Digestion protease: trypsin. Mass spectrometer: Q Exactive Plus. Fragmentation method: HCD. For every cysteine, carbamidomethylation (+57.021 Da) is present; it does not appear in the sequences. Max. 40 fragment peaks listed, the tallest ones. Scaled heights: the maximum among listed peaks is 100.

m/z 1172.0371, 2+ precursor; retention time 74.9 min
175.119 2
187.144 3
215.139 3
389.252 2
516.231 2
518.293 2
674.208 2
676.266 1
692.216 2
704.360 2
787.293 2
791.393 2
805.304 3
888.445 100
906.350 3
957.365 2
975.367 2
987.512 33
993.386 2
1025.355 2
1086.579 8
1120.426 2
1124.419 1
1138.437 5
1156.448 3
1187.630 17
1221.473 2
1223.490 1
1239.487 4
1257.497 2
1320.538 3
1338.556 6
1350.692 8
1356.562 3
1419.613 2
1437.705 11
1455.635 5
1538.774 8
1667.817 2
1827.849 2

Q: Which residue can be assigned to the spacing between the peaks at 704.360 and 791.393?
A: Observed 87.033, residue mass 87.032, matched to serine (S).

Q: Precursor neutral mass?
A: Mass (neutral) 2342.060 Da, computed as (m/z − 1.00728) × 2.

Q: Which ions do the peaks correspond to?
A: y1 175.119, a2 187.144, b2 215.139, y3 389.252, b5 516.231, y4 518.293, b6 676.266, y6 704.360, b7-H2O 787.293, y7 791.393, b7 805.304, y8 888.445, b8 906.350, b9-H2O 975.367, y9 987.512, b9 993.386, y10 1086.579, b10-H2O 1138.437, b10 1156.448, y11 1187.630, b11-H2O 1239.487, b11 1257.497, b12-H2O 1338.556, y12 1350.692, b12 1356.562, b13 1455.635, y14 1538.774, y15 1667.817, y16 1827.849

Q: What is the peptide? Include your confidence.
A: TLEGDCETSYTVVPSGEETLR
Conf.: confident